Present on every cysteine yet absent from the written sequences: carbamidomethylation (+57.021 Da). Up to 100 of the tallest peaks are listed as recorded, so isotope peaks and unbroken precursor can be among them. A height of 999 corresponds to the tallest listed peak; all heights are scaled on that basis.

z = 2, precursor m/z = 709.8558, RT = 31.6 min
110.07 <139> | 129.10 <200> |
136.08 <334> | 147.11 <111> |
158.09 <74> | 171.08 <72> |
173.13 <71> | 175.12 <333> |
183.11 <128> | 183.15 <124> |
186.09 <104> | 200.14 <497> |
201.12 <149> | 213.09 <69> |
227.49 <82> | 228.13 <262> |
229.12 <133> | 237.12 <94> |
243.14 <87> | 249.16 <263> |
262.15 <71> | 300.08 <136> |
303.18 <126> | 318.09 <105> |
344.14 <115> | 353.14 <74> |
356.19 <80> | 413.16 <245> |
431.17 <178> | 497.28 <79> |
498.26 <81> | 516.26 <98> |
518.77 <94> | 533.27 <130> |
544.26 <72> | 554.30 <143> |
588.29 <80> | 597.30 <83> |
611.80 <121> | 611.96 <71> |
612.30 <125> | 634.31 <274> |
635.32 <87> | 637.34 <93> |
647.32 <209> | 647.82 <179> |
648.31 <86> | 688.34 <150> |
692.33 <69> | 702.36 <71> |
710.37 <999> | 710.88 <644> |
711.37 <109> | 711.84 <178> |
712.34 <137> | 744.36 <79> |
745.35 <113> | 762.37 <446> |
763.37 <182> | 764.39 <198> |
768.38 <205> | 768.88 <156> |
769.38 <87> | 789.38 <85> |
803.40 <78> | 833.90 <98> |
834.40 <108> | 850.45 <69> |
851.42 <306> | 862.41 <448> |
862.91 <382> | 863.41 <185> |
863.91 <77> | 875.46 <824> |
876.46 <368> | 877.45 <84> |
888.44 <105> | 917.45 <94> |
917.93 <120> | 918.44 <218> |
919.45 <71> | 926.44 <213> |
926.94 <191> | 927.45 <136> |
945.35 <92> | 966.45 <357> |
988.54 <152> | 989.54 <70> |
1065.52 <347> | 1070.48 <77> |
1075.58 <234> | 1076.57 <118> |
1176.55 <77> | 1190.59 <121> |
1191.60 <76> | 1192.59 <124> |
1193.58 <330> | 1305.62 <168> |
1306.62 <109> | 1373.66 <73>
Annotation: 175.12: y1; 303.18: y2; 533.27: y4; 634.31: y5; 762.37: y6; 875.46: y7; 988.54: y8; 1075.58: y9; 1190.59: y10; 1305.62: y11; 229.12: b2; 344.14: b3; 431.17: b4; 544.26: b5; 158.09: y1-NH3; 744.36: y6-H2O; 745.35: y6-NH3; 413.16: b4-H2O; 768.38: b7-NH3; 201.12: a2; 516.26: a5; 300.08: internal-N(deam)DS-H2O; 318.09: internal-N(deam)DS; 635.32: y5 M+1; 763.37: y6 M+1; 769.38: b7-NH3 M+1; 876.46: y7 M+1; 989.54: y8 M+1; 1076.57: y9 M+1; 1191.60: y10 M+1; 1306.62: y11 M+1
Suggested sequence: LN(deam)DSILQTTEQR
ID confidence: 0.99
Also possible: none
Modifications: deamidation on N2 | Molecular formula: C58H99N17O24 | Monoisotopic mass: 1417.7049 Da | Bond coverage: 10 of 11 | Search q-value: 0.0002

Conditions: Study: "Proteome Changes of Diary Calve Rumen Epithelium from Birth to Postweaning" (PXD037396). Source organism: Bos taurus. Sample conditions: strain: Holstein; material: rumen epithelium. The proteins were cleaved with trypsin. Mass spectrometer: Q Exactive HF. Fragmentation method: HCD.